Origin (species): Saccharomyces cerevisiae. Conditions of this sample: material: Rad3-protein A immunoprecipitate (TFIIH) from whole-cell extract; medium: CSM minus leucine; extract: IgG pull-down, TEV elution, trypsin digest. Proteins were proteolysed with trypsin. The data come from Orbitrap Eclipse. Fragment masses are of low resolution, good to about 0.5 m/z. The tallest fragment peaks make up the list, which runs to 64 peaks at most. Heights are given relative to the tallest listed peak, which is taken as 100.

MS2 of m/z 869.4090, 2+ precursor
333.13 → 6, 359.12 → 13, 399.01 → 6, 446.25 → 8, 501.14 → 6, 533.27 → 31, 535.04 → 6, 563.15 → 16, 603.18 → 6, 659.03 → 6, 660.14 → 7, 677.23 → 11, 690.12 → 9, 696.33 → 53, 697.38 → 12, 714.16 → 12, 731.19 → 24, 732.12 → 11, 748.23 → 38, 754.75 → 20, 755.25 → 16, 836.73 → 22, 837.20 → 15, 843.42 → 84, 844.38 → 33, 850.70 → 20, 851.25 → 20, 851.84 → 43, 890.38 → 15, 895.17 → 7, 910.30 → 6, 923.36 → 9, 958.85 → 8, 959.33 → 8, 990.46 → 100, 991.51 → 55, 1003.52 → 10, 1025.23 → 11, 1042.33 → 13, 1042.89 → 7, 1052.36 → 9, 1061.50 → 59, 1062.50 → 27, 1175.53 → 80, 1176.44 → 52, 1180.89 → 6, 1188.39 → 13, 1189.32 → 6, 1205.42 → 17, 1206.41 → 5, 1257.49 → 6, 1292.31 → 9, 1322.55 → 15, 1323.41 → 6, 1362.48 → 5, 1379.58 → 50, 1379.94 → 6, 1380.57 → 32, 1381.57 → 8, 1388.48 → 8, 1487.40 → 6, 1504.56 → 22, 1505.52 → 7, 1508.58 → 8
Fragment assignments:
m/z 333.13: y3 +VSK
m/z 446.25: y4 +L
m/z 533.27: y5 +S
m/z 696.33: y6 +Y
m/z 843.42: y7 +F
m/z 990.46: y8 +F
m/z 1061.50: y9 +A
m/z 1175.53: y10 +N
m/z 1322.55: y11 +F
m/z 1379.58: y12 +G
m/z 1508.58: y13 +E
m/z 754.75: y13++
m/z 359.12: b3 +NDE
m/z 563.15: b5 +GF
m/z 677.23: b6 +N
m/z 748.23: b7 +A
m/z 895.17: b8 +F
m/z 1042.33: b9 +F
m/z 1205.42: b10 +Y
m/z 1292.31: b11 +S
m/z 1504.56: b13 +LV
m/z 399.01: b4-NH3
m/z 660.14: b6-NH3
m/z 731.19: b7-NH3
m/z 1188.39: b10-NH3
m/z 1388.48: b12-NH3
m/z 535.04: a5
m/z 697.38: y6 iso1
m/z 732.12: b7-NH3 iso1
m/z 844.38: y7 iso1
m/z 991.51: y8 iso1
m/z 1062.50: y9 iso1
m/z 1176.44: y10 iso1
m/z 1189.32: b10-NH3 iso1
m/z 1206.41: b10 iso1
m/z 1323.41: y11 iso1
m/z 1505.52: b13 iso1
First choice: NDEGFNAFFYSLVSK (confidence 99%)
Modified residues: none
Chemical formula: C81H112N18O25
Monoisotopic mass: 1736.8046 Da
Precursor mass error: -0.7 ppm
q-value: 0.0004
Protein's organism: Saccharomyces cerevisiae
Precursor neutral mass: 1736.803 Da